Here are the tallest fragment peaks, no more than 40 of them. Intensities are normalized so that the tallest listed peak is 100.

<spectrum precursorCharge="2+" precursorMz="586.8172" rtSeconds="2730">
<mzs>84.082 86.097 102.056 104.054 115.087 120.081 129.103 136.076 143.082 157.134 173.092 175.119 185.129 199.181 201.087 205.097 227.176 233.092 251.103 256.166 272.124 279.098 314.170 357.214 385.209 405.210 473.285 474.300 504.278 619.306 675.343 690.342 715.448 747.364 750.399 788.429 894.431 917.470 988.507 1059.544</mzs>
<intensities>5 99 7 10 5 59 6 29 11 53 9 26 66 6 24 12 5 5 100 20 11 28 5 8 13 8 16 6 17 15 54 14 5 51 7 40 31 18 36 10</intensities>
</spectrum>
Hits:
* LAAEISDNLAR (almost certain, 99%)
Modified residues: none
Elemental formula: C49H85N15O18
Monoisotopic mass: 1171.6197 Da
Precursor mass error: +0.1 ppm
Intensity explained: 56%
Organism: Paracoccus denitrificans
Identified fragments:
ion	m/z
L/I immonium	86.097
E immonium	102.056
internal AA-CO	115.087
internal AA	143.082
a2	157.134
internal AE-CO	173.092
y1	175.119
b2	185.129
internal AE	201.087
b3	256.166
internal AAE	272.124
internal AEI	314.170
a4	357.214
b4	385.209
y4	473.285
y6	675.343
y7	788.429
y8	917.470
y9	988.507
y10	1059.544
Likely interfering peptide: DYFGADVTER (2+), giving b2 279.098, y3 405.210, y4 504.278, y5 619.306, y6 690.342, y7 747.364, y8 894.431

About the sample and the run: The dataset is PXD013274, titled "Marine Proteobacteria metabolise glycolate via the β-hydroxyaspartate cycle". The sample was obtained from Paracoccus denitrificans PD1222. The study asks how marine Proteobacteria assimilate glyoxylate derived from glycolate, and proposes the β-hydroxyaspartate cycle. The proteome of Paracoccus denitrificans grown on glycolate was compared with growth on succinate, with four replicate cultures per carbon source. Experimental condition: strain: PD1222; material: cells; time: mid-exponential phase; extract: SDS lysate, tryptic peptides (SP3). The proteins had been digested by trypsin. What were the spectra measured on? Q Exactive.